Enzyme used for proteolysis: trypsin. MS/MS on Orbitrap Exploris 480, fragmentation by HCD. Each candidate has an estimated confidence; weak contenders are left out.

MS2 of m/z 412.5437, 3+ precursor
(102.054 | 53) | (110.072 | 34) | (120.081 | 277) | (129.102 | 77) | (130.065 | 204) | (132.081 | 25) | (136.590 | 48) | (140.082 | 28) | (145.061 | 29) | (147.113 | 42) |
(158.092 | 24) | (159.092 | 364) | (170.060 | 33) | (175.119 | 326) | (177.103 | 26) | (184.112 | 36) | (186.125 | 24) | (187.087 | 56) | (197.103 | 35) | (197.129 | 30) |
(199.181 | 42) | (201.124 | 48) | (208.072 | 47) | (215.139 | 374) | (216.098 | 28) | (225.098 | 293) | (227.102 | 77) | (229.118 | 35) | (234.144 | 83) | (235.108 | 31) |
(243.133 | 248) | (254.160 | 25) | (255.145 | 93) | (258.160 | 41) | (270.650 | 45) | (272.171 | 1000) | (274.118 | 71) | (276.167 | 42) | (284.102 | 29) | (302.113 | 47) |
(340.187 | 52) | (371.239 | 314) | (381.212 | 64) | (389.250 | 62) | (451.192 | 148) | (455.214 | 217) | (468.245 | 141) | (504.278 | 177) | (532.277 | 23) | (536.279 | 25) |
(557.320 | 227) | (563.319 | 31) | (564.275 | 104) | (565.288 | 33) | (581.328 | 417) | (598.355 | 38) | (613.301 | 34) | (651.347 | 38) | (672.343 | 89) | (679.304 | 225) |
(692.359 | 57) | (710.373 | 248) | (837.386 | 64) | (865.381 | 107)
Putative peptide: SHPELDWVPR (firm, 99%)
Modifications: none; Precursor error: -0.2 ppm; Intensity explained: 66%; Bond coverage: 7 of 9; Measured neutral mass: 1234.609 Da; Order not fixed by the main ion series: S1-H2, P3-E4
Annotated peaks:
mz,ion
102.054,immonium E
110.072,immonium H
136.590,y2++
158.092,y1-NH3
159.092,immonium W
175.119,y1
186.125,y3++
197.103,a2
197.129,VP internal
201.124,LD-CO internal
215.139,EL-CO internal
225.098,b2
227.102,PE internal
229.118,LD internal
243.133,EL internal
254.160,y2-H2O
255.145,y2-NH3
270.650,y4-NH3++
272.171,y2
274.118,DW-CO internal
302.113,DW internal
340.187,PEL internal
371.239,y3
451.192,b4
455.214,PELD internal
536.279,a5
557.320,y4
564.275,b5
672.343,y5
679.304,b6
837.386,a7
865.381,b7